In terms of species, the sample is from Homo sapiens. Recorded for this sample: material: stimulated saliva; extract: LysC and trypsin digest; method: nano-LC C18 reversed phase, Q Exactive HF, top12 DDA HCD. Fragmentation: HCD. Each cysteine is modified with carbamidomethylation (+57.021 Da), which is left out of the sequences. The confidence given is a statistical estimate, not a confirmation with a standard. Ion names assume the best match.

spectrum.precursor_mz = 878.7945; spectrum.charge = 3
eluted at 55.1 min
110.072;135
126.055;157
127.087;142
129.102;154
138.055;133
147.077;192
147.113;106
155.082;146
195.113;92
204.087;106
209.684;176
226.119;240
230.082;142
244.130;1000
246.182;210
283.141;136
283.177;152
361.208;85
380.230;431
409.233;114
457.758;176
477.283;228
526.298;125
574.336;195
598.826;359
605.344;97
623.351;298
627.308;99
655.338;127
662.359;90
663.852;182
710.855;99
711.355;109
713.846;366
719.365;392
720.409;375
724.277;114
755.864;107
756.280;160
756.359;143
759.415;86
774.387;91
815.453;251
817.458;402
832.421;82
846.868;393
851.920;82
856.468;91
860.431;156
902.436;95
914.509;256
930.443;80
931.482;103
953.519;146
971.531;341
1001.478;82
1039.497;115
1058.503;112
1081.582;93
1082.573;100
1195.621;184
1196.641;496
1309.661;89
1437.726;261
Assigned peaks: 147.113 -> y1 +K | 526.298 -> y5 | 623.351 -> y6 +P | 720.409 -> y7 +P | 817.458 -> y8 +P | 409.233 -> y8^2+ | 914.509 -> y9 +P | 457.758 -> y9^2+ | 971.531 -> y10 +G | 195.113 -> b2 +PP | 605.344 -> b6 | 1309.661 -> b14 | 655.338 -> b14^2+ | 1437.726 -> b15 +Q | 719.365 -> b15^2+ | 1195.621 -> b25^2+ | 129.102 -> y1-H2O | 710.855 -> b15-NH3^2+ | 283.141 -> internal PGQ | 283.177 -> internal PKG | 380.230 -> internal PKGP | 477.283 -> internal PKGPP | 574.336 -> internal PKGPPP | 711.355 -> b15-NH3^2+ isotope
Candidates:
  PPGQPKNGGQPPPGQPKGPPPPPGQPK via the M+1 peak [90%]
Mods: none
Monoisotopic mass: 2632.3874 Da
Intensity explained: 41%
Bonds covered: 12 of 26
Measured neutral mass: 2633.362 Da (M+1 peak)
Stretches of unproven order: G3-K6, N7-G14, P16-K17, P23-Q25